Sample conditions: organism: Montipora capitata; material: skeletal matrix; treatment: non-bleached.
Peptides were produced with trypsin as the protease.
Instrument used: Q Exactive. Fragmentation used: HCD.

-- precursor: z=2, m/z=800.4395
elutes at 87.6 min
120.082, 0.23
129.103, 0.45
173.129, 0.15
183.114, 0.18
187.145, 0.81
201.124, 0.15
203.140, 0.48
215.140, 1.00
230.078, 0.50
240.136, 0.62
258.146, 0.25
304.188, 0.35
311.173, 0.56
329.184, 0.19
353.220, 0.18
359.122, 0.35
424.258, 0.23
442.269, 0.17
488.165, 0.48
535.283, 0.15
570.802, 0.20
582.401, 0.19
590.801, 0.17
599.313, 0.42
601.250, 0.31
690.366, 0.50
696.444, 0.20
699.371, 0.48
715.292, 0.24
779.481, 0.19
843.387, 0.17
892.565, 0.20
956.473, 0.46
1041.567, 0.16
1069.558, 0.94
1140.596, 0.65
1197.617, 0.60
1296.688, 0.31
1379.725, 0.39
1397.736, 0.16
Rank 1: NDEELNKLLGGITIA (prob. 0.99)
Mods: none; Molecular formula: C69H118N18O25; Monoisotopic mass: 1598.8516 Da; Error: +8.1 ppm; Backbone bonds with an ion: 10 of 14; Neutral mass: 1598.864 Da; Cleavage: one end was not made by the enzyme; Order not shown by the fragments: N1-D2, G10-I12, I14-A15
Annotated peaks: y2 at 203.140 | y3 at 304.188 | b2 at 230.078 | b3 at 359.122 | b4 at 488.165 | b5 at 601.250 | b6 at 715.292 | b7 at 843.387 | b8 at 956.473 | b9 at 1069.558 | b9^2+ at 535.283 | b12 at 1296.688 | b13 at 1397.736 | b13^2+ at 699.371 | b13-H2O at 1379.725 | b13-H2O^2+ at 690.366 | a9 at 1041.567 | internal IT-CO at 187.145 | internal IT at 215.140 | internal GGIT at 329.184